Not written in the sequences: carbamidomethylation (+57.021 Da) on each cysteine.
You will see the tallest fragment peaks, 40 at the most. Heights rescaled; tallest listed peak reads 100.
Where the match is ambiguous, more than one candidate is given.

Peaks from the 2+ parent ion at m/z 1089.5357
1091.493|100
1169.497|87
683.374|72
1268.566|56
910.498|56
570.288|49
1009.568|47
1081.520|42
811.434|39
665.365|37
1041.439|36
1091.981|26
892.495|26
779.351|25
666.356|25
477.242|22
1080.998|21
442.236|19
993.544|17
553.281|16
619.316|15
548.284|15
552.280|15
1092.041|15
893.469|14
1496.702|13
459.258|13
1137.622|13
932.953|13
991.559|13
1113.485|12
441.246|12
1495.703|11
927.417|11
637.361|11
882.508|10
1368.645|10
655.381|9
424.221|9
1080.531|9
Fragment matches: {"477.242": "y4", "548.284": "y5", "619.316": "y6", "779.351": "y7", "1041.439": "y9", "1169.497": "y11", "1268.566": "y12", "1495.703": "y14", "932.953": "y17++", "442.236": "b4", "570.288": "b5", "683.374": "b6", "811.434": "b7", "910.498": "b8", "1009.568": "b9", "1137.622": "b11", "424.221": "b4-H2O", "552.280": "b5-H2O", "665.365": "b6-H2O", "666.356": "b6-NH3", "892.495": "b8-H2O", "893.469": "b8-NH3", "991.559": "b9-H2O", "655.381": "a6", "882.508": "a8", "1080.531": "prec-H2O++", "441.246": "LAQQ internal", "1496.702": "y14 13C"}
Call: ELAQQIQVVGADFCAATNSR
Posterior probability: 99%
Mods: only the fixed ones; Elemental formula: C91H148N28O32S; Precursor error: +1.5 ppm; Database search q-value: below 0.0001; Order not fixed by the main ion series: E1-A3, G10-A11, D12-F13, T17-R20

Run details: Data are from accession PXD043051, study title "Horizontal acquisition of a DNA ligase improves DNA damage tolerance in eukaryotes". Organism: Adineta vaga. Conditions of this sample: material: whole animal soluble protein extract. Cleavage enzyme: trypsin. Instrument used: timsTOF Pro.